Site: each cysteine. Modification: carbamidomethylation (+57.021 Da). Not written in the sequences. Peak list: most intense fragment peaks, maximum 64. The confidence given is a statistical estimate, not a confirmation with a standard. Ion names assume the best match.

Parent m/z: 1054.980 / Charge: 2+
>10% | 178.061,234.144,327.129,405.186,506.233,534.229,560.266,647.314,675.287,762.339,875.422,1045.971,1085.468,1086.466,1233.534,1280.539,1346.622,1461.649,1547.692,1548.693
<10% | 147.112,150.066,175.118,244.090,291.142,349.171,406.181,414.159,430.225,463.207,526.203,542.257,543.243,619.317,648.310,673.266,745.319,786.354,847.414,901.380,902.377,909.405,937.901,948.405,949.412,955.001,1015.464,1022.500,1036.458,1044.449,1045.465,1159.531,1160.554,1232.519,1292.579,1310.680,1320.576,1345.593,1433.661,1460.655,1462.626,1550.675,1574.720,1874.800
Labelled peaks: 147.112 is y1; 234.144 is y2; 349.171 is y3; 463.207 is y4; 560.266 is y5; 675.287 is y6; 948.405 is y8; 1085.468 is y9; 543.243 is y9++; 1232.519 is y10; 1460.655 is y12; 542.257 is y5-H2O; 534.229 is y9-H2O++; 1045.971 is p-H2O++; 327.129 is int DPN; 414.159 is int PNDS; 526.203 is int HCID; 949.412 is y8 iso1; 1086.466 is y9 iso1
Rank 1: (+42.01)-HLNEIDLFHCIDPNDSK
Reliability: good
Mods: acetylation on the N-terminus | Formula: C91H137N25O31S | Calculated mass: 2107.9633 Da | Explained intensity: 43% | From protein: Prostaglandin E synthase 3 (PTGES3, Q15185) | Location: 49-65 | Order taken from the database: H1-I5, D6-L7, C10-I11

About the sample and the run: The sample under study is from Homo sapiens. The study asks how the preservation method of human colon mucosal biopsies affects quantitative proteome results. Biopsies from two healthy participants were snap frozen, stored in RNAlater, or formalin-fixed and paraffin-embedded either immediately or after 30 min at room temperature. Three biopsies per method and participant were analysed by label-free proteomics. Sample conditions: material: colon mucosal biopsy (sigmoid colon); clinical group: healthy; treatment: snap frozen; time: 0 min before stabilization; method: label-free nanoLC-MS/MS, Q Exactive Plus, positive HCD. Enzyme: trypsin. The data were collected using HCD fragmentation.